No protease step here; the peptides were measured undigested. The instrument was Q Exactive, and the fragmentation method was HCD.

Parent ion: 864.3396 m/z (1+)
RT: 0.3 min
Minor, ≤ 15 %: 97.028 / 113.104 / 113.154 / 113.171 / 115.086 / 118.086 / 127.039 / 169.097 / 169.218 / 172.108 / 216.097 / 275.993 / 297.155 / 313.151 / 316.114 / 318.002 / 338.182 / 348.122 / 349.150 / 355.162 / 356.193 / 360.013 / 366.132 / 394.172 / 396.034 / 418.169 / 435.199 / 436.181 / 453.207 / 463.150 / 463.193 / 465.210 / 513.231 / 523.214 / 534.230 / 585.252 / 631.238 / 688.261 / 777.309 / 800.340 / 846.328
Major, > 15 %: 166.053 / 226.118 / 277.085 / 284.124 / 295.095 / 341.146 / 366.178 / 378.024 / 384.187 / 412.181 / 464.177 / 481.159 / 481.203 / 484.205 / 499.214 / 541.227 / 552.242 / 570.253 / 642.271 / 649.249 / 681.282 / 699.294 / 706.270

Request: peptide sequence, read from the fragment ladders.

The neutral mass is 863.332 Da for the 1+ precursor at m/z 864.3396.

y ladder (C-terminus first), start = water + proton (19.018):
y1 166.053: +147.035 = M(+15.99)
y2 295.095: +129.042 = E
y3 366.132: +71.037 = A
y4 481.159: +115.027 = D
y6 649.249: +168.090 = a mass that would fit A + P
y7 706.270: +57.021 = G
y8 777.309: +71.039 = A
What is left from the last y ion to MH+: 87.03 = S

b ions, from the N-terminus, starting at a proton (1.007):
b? 216.097: +215.090 = a mass that would fit N + T, or Q + S
b? 313.151: +97.054 = P
b? 384.187: +71.036 = A
b? 499.214: +115.027 = D
b? 570.253: +71.039 = A
b? 699.294: +129.041 = E
(MH+ - H2O) less the final b ion: 147.04 = M(+15.99)

The matched peptide reads SAGPADAEM[Oxidation] and has a calculated mass of 863.333 Da.

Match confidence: 0.99
Peaks accounted for: {"y1": 166.053, "y2": 295.095, "y3": 366.132, "y4": 481.159, "y6": 649.249, "y7": 706.270, "y8": 777.309, "b3": 216.097, "b4": 313.151, "b5": 384.187, "b6": 499.214, "b7": 570.253, "b8": 699.294, "y2-H2O": 277.085, "y3-H2O": 348.122, "y4-H2O": 463.150, "y6-CH4SO": 585.252, "y6-H2O": 631.238, "y7-CH4SO": 642.271, "y7-H2O": 688.261, "b5-H2O": 366.178, "b6-H2O": 481.203, "b7-H2O": 552.242, "b8-H2O": 681.282, "a5": 356.193, "p-CH4SO": 800.340, "p-H2O": 846.328, "int. PA": 169.097, "int. AGP": 226.118, "int. PAD": 284.124, "int. AGPA": 297.155, "int. DAE": 316.114, "int. GPAD": 341.146, "int. PADA": 355.162, "int. PADAE": 484.205}